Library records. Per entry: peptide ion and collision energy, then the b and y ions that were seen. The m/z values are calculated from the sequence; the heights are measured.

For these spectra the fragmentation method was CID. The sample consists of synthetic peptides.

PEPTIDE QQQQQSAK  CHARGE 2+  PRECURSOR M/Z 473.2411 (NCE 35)
(147.113 0.02) y1
(217.124 0.01) y4^2
(218.150 0.01) y2
(257.124 0.31) b2
(281.153 0.01) y5^2
(305.182 0.02) y3
(345.182 0.01) y6^2
(385.183 0.40) b3
(409.212 0.01) y7^2
(513.242 0.01) b4
(561.299 1.00) y5
(641.300 0.01) b5
(689.358 0.43) y6
(728.332 0.01) b6
(799.369 0.03) b7
(817.416 0.01) y7

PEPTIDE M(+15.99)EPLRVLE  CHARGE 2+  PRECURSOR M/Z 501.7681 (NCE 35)
(148.060 0.04) y1
(258.661 0.18) y4^2
(261.145 0.08) y2
(277.085 0.21) b2
(315.203 0.01) y5^2
(322.165 0.01) b5^2
(360.213 0.02) y3
(363.729 0.10) y6^2
(371.699 0.22) b6^2
(374.138 0.01) b3
(428.241 0.46) b7^2
(428.250 0.46) y7^2
(487.222 0.05) b4
(516.314 0.06) y4
(629.398 0.02) y5
(643.323 0.07) b5
(726.451 1.00) y6
(742.392 0.22) b6
(855.476 0.26) b7
(855.493 0.26) y7

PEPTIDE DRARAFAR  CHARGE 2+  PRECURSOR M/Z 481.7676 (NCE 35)
(175.119 0.12) y1
(246.156 0.45) y2
(250.140 0.01) b4^2
(272.135 0.02) b2
(343.172 0.04) b3
(359.193 0.10) b6^2
(393.224 0.03) y3
(424.254 1.00) y7^2
(464.262 0.27) y4
(499.274 0.02) b4
(570.311 0.03) b5
(620.363 0.04) y5
(691.400 0.02) y6
(717.379 0.30) b6
(788.416 0.05) b7
(847.501 0.01) y7

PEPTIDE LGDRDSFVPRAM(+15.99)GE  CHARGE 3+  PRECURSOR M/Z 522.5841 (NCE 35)
(148.060 0.01) y1
(171.113 0.01) b2
(205.082 0.02) y2
(221.624 0.01) b4^2
(279.138 0.01) b5^2
(286.140 0.01) b3
(322.654 0.01) b6^2
(338.658 0.26) y6^2
(352.117 0.01) y3
(388.192 0.05) y7^2
(396.188 0.06) b7^2
(423.154 0.07) y4
(442.241 0.01) b4
(445.722 0.48) b8^2
(461.726 0.01) y8^2
(494.248 0.01) b9^2
(505.242 0.01) y9^2
(557.268 0.01) b5
(572.299 0.02) b10^2
(579.255 0.01) y5
(607.817 0.02) b11^2
(640.806 0.01) y11^2
(644.300 0.01) b6
(676.308 1.00) y6
(681.335 0.11) b12^2
(709.846 0.08) b13^2
(726.830 0.02) y13^2
(775.377 0.04) y7
(791.368 0.17) b7
(890.437 0.14) b8
(922.445 0.01) y8
(1009.477 0.01) y9